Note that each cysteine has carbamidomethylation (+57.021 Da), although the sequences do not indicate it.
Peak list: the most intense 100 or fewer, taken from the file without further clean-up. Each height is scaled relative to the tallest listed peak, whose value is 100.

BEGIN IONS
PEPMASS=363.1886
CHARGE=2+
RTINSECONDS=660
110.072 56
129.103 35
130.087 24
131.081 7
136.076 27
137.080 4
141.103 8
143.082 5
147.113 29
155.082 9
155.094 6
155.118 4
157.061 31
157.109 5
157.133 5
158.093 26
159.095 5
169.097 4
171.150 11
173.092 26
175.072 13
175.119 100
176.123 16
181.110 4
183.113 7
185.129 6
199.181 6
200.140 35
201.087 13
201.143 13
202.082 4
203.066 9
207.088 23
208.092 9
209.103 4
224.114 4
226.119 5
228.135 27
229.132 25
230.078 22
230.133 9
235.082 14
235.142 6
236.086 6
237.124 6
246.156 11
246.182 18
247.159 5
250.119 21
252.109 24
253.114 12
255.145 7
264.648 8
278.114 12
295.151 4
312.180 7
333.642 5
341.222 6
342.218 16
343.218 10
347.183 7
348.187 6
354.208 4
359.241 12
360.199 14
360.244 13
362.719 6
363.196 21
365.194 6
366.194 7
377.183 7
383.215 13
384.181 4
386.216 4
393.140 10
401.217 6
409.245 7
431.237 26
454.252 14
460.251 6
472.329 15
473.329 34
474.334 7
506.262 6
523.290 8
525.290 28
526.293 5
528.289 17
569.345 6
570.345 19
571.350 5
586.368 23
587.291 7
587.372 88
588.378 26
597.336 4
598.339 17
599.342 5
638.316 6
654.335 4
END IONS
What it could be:
1. AEAAAHR (secure, 99%)
Mods: none
Precursor mass error: +1.4 ppm
Intensity explained: 23%
Cleavages seen: 6 of 6
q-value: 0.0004
Precursor neutral mass: 724.363 Da
Specificity: one end was not made by the enzyme
Order taken from the database: none
Peaks accounted for:
110.072 immonium H
157.109 y1-H2O
158.093 y1-NH3
159.095 y1-NH3 M+1
173.092 a2
175.119 y1
176.123 y1 M+1
201.087 b2
295.151 y2-NH3
312.180 y2
383.215 y3
454.252 y4
525.290 y5
526.293 y5 M+1
654.335 y6

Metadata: The sample was prepared from Moorella thermoacetica ATCC 39073. Recorded for this sample: strain: ATCC 39073. Digestion: trypsin. Spectra were recorded on Orbitrap Fusion Lumos using HCD fragmentation.